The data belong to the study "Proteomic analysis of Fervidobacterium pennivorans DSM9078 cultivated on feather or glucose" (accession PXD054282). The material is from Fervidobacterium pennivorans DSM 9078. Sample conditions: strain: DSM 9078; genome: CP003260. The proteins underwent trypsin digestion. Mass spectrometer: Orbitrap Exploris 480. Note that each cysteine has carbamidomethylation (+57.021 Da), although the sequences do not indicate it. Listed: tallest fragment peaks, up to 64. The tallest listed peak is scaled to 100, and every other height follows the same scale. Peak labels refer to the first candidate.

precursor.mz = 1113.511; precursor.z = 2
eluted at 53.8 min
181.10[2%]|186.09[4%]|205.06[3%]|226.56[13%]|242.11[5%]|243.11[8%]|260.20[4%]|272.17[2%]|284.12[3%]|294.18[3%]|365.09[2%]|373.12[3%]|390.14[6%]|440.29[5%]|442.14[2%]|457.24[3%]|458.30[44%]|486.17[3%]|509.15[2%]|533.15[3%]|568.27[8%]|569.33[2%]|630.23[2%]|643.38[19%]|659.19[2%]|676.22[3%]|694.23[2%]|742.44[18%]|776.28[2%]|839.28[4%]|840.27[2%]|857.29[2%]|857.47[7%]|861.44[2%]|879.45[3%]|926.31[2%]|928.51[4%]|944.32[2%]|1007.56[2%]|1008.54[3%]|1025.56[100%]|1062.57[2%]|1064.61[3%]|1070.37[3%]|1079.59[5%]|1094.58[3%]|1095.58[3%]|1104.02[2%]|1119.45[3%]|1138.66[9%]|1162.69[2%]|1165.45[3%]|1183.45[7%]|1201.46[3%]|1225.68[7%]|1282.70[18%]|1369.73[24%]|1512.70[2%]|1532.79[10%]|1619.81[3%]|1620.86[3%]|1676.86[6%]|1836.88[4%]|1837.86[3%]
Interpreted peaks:
ion	m/z
y(2)	260.20
y(4)	458.30
y(6)	643.38
y(7)	742.44
y(8)	857.47
y(9)	928.51
y(10)	1025.56
y(12)	1225.68
y(13)	1282.70
y(14)	1369.73
y(15)	1532.79
y(18)	1836.88
b(2)	186.09
b(3)	243.11
b(4)	390.14
b(7)	694.23
b(8)	857.29
b(9)	944.32
b(12)	1201.46
y(4)-H2O	440.29
y(5)-NH3	569.33
y(10)-H2O	1007.56
y(10)-NH3	1008.54
b(4)-NH3	373.12
b(5)-CH4SO	486.17
b(5)-NH3	533.15
b(7)-CH4SO	630.23
b(7)-H2O	676.22
b(8)-H2O	839.28
b(9)-H2O	926.31
b(11)-H2O	1070.37
b(12)-H2O	1183.45
GM[Oxidation] internal	205.06
PAD internal	284.12
GM[Oxidation]C internal	365.09
First choice: GQGM[Oxidation]CGSYSGSIPADVGQPTIK - 0.99
Theoretical neutral mass: 2225.0093 Da; Cleavages seen: 14 of 21; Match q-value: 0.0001; Protein's organism: Fervidobacterium pennivorans; Observed mass: 2225.007 Da; Order not shown by the fragments: G1-Q2, C5-S7, S11-I12, G17-Q18, P19-T20, I21-K22